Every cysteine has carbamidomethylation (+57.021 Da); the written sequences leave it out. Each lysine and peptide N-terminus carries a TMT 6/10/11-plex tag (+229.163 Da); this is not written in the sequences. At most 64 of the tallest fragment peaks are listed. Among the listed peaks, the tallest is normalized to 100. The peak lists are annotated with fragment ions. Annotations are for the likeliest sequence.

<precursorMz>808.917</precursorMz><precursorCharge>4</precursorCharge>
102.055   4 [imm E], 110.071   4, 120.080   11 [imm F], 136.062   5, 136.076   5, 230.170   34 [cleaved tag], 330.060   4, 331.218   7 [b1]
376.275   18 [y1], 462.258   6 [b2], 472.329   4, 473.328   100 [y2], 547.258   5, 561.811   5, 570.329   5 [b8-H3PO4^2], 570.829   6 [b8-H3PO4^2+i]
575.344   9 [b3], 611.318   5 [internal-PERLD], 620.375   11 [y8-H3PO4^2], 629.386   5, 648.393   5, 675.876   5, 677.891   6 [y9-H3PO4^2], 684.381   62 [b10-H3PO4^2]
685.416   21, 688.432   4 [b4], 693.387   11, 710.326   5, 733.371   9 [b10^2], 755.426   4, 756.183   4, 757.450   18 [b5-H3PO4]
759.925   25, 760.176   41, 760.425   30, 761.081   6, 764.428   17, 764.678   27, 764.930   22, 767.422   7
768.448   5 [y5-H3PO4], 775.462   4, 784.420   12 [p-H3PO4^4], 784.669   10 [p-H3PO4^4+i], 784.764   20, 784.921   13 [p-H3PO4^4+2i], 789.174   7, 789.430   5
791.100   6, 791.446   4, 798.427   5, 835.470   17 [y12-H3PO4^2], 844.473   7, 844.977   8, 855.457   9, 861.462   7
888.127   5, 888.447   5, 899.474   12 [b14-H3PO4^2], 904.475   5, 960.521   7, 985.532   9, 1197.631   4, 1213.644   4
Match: TMIIS(ph)PERLDPFADGGKT(ph)PDPK 0.99
Calculated mass: 3231.6261 Da
Bonds covered: 7 of 21
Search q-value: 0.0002
Measured neutral mass: 3231.639 Da

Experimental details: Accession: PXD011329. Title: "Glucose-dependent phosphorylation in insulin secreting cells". In terms of species, the sample is from Rattus norvegicus. The study asks how glucose stimulation changes protein phosphorylation and kinase activity over time in insulin-secreting rat beta-cells. INS-1E cells were exposed to high glucose (16.7 mM) or kept at low glucose (2.5 mM) for 5, 30 and 60 min. Samples were TMT10plex-multiplexed, so each run holds several conditions, and both phospho-enriched and non-enriched fractions were analysed. Sample details: strain: INS-1E; material: cell lysate; medium: Krebs-Ringer bicarbonate HEPES buffer; extract: TiO2 phosphopeptide-enriched; multiplexed conditions: high glucose 16.7 mM and low glucose 2.5 mM at 5, 30 and 60 min. Enzyme: trypsin. Mass spectrometer used: LTQ Orbitrap Elite.